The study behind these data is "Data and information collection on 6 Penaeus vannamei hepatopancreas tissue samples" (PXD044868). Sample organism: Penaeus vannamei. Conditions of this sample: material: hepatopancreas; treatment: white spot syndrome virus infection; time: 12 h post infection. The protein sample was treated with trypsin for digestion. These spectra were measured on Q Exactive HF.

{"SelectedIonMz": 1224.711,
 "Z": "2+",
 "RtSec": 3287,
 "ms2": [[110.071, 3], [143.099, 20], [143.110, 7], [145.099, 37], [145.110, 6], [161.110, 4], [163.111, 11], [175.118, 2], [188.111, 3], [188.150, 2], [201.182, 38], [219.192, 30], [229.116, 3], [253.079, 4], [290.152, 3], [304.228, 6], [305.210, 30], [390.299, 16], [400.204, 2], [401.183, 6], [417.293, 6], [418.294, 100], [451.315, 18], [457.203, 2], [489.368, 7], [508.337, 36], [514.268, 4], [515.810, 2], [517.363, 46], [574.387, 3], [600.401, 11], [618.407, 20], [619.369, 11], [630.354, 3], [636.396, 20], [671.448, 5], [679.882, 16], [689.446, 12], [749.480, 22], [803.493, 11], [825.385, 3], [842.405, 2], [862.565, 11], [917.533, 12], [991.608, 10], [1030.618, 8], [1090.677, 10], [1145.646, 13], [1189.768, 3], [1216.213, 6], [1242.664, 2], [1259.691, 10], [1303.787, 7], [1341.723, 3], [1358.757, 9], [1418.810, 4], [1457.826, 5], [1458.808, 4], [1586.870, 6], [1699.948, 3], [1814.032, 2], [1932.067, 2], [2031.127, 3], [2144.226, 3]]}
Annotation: internal LD 229.116 | cleaved tag 305.210 | a(1) 390.299 | b(1) 418.294 | y(1) 451.315 | internal NNLD 457.203 | a(2) 489.368 | y(2) 508.337 | b(2) 517.363 | b(3)-H2O 600.401 | b(3) 618.407 | y(3)-NH3 619.369 | y(3) 636.396 | b(4) 689.446 | y(4) 749.480 | b(5) 803.493 | y(5) 862.565 | b(6) 917.533 | y(6) 991.608 | b(7) 1030.618 | y(7) 1090.677 | b(8) 1145.646 | precursor-NH3++ 1216.213 | b(9)-NH3 1242.664 | b(9) 1259.691 | y(9) 1303.787 | b(10)-NH3 1341.723 | b(10) 1358.757 | y(10) 1418.810 | b(11) 1457.826 | b(12) 1586.870 | b(13) 1699.948 | y(15) 1932.067 | y(16) 2031.127
Top hit: [+304.2054]-IVTANNLDNVVEIIQGK[+304.2054] 99%
Modifications: an iTRAQ 8-plex tag on the N-terminus and an iTRAQ 8-plex tag on K17 | Elemental formula: C94[13C]14H186N28[15N]2O33 | Calculated monoisotopic mass: 2447.4209 Da | Explained intensity: 67% | Cleavages seen: 16 of 16 | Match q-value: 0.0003 | From protein: type I protein arginine methyltransferase (C7M84_000925, A0A423TV72) | Residues: 100-116 | Species: Penaeus vannamei